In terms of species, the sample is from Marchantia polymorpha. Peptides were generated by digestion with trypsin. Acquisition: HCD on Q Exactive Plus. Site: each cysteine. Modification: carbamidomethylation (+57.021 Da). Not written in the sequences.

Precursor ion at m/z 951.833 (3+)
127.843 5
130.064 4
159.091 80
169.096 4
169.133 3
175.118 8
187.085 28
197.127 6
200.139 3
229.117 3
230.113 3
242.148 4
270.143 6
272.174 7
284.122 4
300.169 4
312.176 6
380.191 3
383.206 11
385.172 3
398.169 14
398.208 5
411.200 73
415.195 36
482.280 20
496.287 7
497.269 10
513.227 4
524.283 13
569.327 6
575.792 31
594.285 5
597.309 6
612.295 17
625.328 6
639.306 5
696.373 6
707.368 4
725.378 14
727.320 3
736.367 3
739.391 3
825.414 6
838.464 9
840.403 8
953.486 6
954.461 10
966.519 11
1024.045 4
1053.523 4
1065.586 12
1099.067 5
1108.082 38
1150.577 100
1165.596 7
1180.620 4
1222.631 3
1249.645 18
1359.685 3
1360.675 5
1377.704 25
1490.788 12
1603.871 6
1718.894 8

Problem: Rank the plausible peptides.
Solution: [Gln->pyro-Glu]-QIWLDPATQVDLIQVPVEEVDGLHR, probability 99%

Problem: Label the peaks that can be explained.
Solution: 175.118: y1, 312.176: y2, 482.280: y4, 597.309: y5, 696.373: y6, 825.414: y7, 954.461: y8, 1053.523: y9, 1150.577: y10, 575.792: y10++, 1249.645: y11, 625.328: y11++, 1377.704: y12, 1490.788: y13, 1603.871: y14, 1718.894: y15, 1024.045: y18++, 1108.082: y20++, 1165.596: y21++, 411.200: b3, 524.283: b4, 639.306: b5, 736.367: b6, 1359.685: y12-H2O, 1360.675: y12-NH3, 1099.067: y20-H2O++, 197.127: a2, 383.206: a3, 496.287: a4, 169.096: internal PA, 229.117: internal LD, 230.113: internal TQ, 242.148: internal IQ, 270.143: internal PAT, 272.174: internal IW-CO, 284.122: internal DPA, 300.169: internal IW, 385.172: internal DPAT, 415.195: internal WLD, 497.269: internal PATQV, 612.295: internal PATQVD, 159.091: imm(W)